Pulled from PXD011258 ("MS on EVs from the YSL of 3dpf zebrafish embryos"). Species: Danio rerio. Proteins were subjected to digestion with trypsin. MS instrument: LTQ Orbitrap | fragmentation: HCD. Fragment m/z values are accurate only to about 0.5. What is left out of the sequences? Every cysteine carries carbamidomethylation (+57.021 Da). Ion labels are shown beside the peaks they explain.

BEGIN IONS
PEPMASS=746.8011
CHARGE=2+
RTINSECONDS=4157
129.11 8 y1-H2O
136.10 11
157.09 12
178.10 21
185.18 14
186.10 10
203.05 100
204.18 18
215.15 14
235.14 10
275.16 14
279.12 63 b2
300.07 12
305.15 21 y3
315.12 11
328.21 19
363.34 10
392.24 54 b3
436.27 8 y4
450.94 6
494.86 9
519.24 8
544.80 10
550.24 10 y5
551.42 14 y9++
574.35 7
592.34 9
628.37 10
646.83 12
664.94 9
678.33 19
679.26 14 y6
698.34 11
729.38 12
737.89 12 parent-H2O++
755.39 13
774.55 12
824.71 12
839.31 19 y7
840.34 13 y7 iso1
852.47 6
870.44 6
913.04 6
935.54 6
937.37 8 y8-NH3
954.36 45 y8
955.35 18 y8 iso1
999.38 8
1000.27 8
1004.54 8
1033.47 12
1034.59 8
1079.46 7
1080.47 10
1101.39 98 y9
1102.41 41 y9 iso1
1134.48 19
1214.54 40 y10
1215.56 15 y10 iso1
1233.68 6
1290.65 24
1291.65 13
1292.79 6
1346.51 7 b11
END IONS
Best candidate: M[Oxidation]MLFDCENMTGK (possible, 55%); or MM[Oxidation]LFDCENMTGK (possible, 40%)
The fragments leave the site open.
Protein: Crystallin, beta A1b (cryba1b, Q6DGY4); Position in protein: 109-120; Species: Danio rerio; Measured neutral mass: 1491.588 Da